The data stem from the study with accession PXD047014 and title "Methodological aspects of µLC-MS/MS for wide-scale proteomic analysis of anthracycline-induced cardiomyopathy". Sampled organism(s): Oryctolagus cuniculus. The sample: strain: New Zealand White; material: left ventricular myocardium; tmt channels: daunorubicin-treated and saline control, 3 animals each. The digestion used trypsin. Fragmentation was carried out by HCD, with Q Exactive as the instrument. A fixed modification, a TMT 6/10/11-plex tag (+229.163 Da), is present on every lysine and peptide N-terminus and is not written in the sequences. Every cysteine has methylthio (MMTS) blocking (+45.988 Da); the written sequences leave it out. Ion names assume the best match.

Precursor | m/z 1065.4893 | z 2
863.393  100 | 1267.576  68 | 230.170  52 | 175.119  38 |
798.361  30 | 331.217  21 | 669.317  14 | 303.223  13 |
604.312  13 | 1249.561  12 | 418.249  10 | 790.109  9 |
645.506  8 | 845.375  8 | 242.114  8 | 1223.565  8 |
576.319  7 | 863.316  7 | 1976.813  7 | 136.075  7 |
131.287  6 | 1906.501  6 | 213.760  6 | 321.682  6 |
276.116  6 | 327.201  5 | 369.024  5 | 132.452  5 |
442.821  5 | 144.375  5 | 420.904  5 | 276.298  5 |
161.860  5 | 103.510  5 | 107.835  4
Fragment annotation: 136.08 (imm(Y)); 175.12 (y(1)); 230.17 (tag ion); 242.11 (int(PGS)); 303.22 (a(1)); 331.22 (b(1)); 418.25 (b(2)); 576.32 (a(4)); 604.31 (b(4)); 669.32 (y(5)); 798.36 (y(6)); 845.38 (b(7)-H2O); 863.39 (b(7)); 1249.56 (y(11)-H2O); 1267.58 (y(11))
Best hit: TSGESGDPGSLDETTYER [90%]
Mods: only the fixed ones; Monoisotopic mass: 2128.9599 Da; Mass error: +1.9 ppm; Bond coverage: 7 of 17; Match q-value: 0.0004; Protein: Frataxin, mitochondrial (FXN, G1T8N8); Residues: 81-98; Protein's organism: Oryctolagus cuniculus